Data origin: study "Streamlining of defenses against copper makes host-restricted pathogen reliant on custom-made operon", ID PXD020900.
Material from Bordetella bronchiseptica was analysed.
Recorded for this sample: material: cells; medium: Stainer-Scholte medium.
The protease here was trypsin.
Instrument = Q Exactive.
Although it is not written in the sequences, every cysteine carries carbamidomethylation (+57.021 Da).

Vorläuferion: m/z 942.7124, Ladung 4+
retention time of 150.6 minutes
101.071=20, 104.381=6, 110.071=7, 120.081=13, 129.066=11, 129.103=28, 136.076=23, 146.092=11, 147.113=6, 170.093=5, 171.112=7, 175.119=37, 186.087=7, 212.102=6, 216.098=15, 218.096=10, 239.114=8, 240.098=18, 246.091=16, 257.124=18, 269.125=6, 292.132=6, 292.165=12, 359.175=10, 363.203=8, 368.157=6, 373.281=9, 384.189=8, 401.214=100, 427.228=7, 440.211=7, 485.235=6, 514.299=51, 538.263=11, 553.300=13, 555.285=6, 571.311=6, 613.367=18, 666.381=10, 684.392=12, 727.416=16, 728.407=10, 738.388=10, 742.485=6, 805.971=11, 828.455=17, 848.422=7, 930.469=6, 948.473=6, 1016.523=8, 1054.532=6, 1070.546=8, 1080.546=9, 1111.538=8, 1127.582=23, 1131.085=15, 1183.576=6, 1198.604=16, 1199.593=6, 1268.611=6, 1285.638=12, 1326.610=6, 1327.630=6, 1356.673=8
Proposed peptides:
- YKAPASGTATYSQFQQQGLQQQASAGQNTNVLPER [highly likely]
Chemical formula: C161H251N49O56 | Cleavages seen: 16 of 34 | Protein: NlpB/DapX lipoprotein domain protein (L490_1485, A0ABR4RCK1) | Residues: 63-97 | Protein's organism: Bordetella bronchiseptica | Precursor neutral mass: 3766.820 Da | Residues the ladder does not order: Y1-K2, P4-T10, S12-Q13, F14-Q22, Q27-N28, P33-E34
Marked peaks: 101.071 [immonium Q] | 120.081 [immonium F] | 129.066 [int AG] | 136.076 [immonium Y] | 171.112 [int GL] | 175.119 [y1] | 186.087 [int QG] | 216.098 [int SQ] | 257.124 [int QQ] | 292.165 [b2] | 363.203 [b3] | 384.189 [y3-NH3] | 401.214 [y3] | 427.228 [int QQGL] | 485.235 [int PASGTA] | 514.299 [y4] | 555.285 [y10-H2O²⁺] | 613.367 [y5] | 727.416 [y6] | 828.455 [y7] | 930.469 [b10-H2O] | 948.473 [b10] | 1070.546 [y9] | 1111.538 [b11] | 1127.582 [y10] | 1198.604 [y11] | 1268.611 [y12-NH3] | 1285.638 [y12] | 1326.610 [b13] | 1356.673 [y13]